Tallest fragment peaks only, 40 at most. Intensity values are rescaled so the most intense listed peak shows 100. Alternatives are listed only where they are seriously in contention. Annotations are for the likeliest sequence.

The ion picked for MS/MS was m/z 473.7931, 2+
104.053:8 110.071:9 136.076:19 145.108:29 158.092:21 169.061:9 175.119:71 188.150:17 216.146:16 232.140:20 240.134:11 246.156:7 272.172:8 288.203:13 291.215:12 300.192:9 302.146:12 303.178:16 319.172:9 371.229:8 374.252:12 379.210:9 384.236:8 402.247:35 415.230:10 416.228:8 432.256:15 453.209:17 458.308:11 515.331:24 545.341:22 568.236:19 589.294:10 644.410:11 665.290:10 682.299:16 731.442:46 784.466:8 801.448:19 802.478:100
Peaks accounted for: 175.119 = y1+, 731.442 = y7+, 402.247 = b3+, 145.108 = cleaved tag, 515.331 = b4+, 545.341 = y5+, 158.092 = y1-NH3+, 188.150 = a1+, 216.146 = b1+, 303.178 = b2+, 432.256 = y4+, 374.252 = a3+, 302.146 = y3-NH3+, 644.410 = y6+, 415.230 = y4-NH3+, 319.172 = y3+, 300.192 = internal-SVL, 371.229 = internal-LLGS, 384.236 = b3-H2O+
Possible sequences: {"(+144.10)-ASVLLGSR": "99%"}
Error: -1.3 ppm
Intensity explained: 53%
Bond coverage: 6 of 7
Protein match: Nuclear pore complex protein Nup93 (Nup93, Q8BJ71)
Location: 60-67
Observed mass: 945.572 Da

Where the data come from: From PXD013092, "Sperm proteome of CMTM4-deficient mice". The sample originates from Mus musculus. Recorded for this sample: material: sperm; itraq mix: Cmtm4 knockout and wild type. Peptides were generated by digestion with trypsin. Mass spectrometer: Q Exactive.